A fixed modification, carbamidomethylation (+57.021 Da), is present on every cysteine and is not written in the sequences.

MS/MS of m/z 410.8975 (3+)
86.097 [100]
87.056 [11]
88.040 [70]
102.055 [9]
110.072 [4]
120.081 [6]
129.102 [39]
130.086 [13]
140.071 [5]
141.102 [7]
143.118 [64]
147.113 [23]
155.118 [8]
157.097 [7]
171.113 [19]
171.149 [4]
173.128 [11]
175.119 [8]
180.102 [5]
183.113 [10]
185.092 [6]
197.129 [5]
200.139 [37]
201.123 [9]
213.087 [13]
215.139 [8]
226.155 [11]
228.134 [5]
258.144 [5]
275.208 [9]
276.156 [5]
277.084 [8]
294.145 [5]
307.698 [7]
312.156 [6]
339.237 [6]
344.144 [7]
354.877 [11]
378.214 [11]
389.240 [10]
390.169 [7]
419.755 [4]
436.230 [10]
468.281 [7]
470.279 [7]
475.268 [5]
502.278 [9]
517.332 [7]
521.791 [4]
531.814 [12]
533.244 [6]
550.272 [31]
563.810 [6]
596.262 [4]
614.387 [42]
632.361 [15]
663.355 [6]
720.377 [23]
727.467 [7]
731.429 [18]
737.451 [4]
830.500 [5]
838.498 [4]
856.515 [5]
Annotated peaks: 86.097 (L/I immonium); 87.056 (a1); 102.055 (E immonium); 129.102 (y1-H2O); 130.086 (y1-NH3); 147.113 (y1); 200.139 (a2); 228.134 (b2); 258.144 (y2-H2O); 276.156 (y2); 307.698 (y5++); 339.237 (internal IPK); 389.240 (y3); 390.169 (internal IM[+15.9949]E); 419.755 (y7-H2O++); 468.281 (internal EIPK); 470.279 (y8-CH4SO++); 502.278 (y8++); 517.332 (y4); 614.387 (y5); 727.467 (y6); 838.498 (y7-H2O); 856.515 (y7)
Best hit: NIM[+15.9949]EIPKLEK
Match probability: 0.99
Elemental formula: C54H95N13O17S
Theoretical neutral mass: 1229.6690 Da
Precursor mass error: +1.4 ppm
Explained intensity: 43%
Bond coverage: 8 of 9
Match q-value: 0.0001
Protein match: Large ribosomal subunit protein uL5 (rplE, Q2RFQ9)
Species: Moorella thermoacetica
Measured neutral mass: 1229.671 Da
Further peaks fit a co-eluting peptide: VGINGFGR/2 at m/z 410.23, with 157.097 (b2); 175.119 (y1); 436.230 (y4); 550.272 (y5); 663.355 (y6); 720.377 (y7)

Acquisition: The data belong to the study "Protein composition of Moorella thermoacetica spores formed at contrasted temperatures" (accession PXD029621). The sample was sourced from Moorella thermoacetica ATCC 39073. Sample details: strain: ATCC 39073; material: spores; treatment: sporulation at 55 °C; medium: meat liver agar; extract: total spore protein extract. Protease: trypsin. Fragmentation: HCD; instrument: Exactive Plus.